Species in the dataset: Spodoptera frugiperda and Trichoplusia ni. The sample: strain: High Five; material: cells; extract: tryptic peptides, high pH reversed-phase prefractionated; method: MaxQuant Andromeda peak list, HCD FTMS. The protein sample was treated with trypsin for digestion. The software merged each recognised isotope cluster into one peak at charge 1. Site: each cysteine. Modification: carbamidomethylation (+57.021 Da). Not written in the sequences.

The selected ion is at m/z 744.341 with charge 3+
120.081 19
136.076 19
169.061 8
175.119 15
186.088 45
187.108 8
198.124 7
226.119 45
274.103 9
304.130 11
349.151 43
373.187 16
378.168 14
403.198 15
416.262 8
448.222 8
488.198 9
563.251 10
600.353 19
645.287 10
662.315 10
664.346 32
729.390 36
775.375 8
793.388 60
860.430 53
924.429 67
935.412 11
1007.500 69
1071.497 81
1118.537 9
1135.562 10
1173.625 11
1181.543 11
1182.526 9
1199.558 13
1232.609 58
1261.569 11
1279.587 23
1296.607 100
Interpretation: ANYVDVSGEPQFMETM(+15.99)QLR
Estimated confidence: near certain
Also possible: nothing close
Modifications: oxidation on M16; Chemical formula: C95H147N25O33S2; Calculated monoisotopic mass: 2230.0035 Da; Share of listed intensity explained: 92%; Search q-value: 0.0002; Protein match: Saccharopine dehydrogenase-like oxidoreductase (LOC113496382, A0A7E5VSQ4); Neutral mass: 2230.001 Da; Order taken from the database: A1-N2, S7-E9, T15-M16, Q17-L18
Fragment matches: 120.081 (Imm-F) | 136.076 (Imm-Y) | 169.061 (b2-NH3) | 175.119 (y1) | 186.088 (b2) | 187.108 (internal VS) | 198.124 (internal PQ-CO) | 226.119 (internal PQ) | 274.103 (internal SGE) | 349.151 (b3) | 373.187 (internal PQF) | 378.168 (internal YVD) | 416.262 (y3) | 448.222 (b4) | 563.251 (b5) | 645.287 (b6-NH3) | 662.315 (b6) | 664.346 (y5) | 729.390 (y6-CH4SO) | 775.375 (y6-H2O) | 793.388 (y6) | 860.430 (y7-CH4SO) | 924.429 (y7) | 935.412 (b9) | 1007.500 (y8-CH4SO) | 1071.497 (y8) | 1135.562 (y9-CH4SO) | 1181.543 (y9-H2O) | 1182.526 (y9-NH3) | 1199.558 (y9) | 1232.609 (y10-CH4SO) | 1279.587 (y10-NH3) | 1296.607 (y10)